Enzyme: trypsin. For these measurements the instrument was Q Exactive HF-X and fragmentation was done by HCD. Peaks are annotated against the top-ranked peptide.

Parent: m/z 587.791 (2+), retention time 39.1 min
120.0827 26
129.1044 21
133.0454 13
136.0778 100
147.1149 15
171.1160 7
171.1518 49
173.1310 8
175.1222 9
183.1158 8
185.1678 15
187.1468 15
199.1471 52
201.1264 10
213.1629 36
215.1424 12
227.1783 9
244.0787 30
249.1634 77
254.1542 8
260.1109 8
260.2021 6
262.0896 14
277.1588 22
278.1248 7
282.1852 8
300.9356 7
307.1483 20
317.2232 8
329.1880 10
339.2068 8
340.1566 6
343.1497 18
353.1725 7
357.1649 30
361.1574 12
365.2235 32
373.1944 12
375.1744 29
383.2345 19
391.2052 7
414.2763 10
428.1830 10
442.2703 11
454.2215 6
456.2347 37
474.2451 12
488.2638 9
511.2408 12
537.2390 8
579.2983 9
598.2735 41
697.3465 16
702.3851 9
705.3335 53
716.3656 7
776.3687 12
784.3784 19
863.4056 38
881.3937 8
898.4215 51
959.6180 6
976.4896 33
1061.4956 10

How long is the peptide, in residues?
The peptide has 10 residues.

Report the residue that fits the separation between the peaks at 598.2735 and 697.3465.
Measured gap 99.0730 versus residue mass 99.0684: a match to valine (V).

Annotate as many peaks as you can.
{"y1 +K": 147.11, "y2 +C[Carbamidomethyl]": 307.15, "y3 +F": 454.22, "y4 +G": 511.24, "y5 +S": 598.27, "y6 +V": 697.35, "y7 +S": 784.38, "y8 +N": 898.42, "y9 +Y": 1061.50, "b2 +LY": 277.16, "b3 +N": 391.21, "y1-H2O": 129.10, "y8-NH3": 881.39, "b3-H2O": 373.19, "a2": 249.16, "imm(F)": 120.08, "imm(C(cam))": 133.05, "imm(Y)": 136.08}

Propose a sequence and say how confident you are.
{"LYNSVSGFC[Carbamidomethyl]K": "99%"}
Likely interfering peptide: VVISAPASGDMK, 2+, precursor 587.82. Ions: b2 199.15, y5 537.24, y7 705.33, y8 776.37, y9 863.41, y10 976.49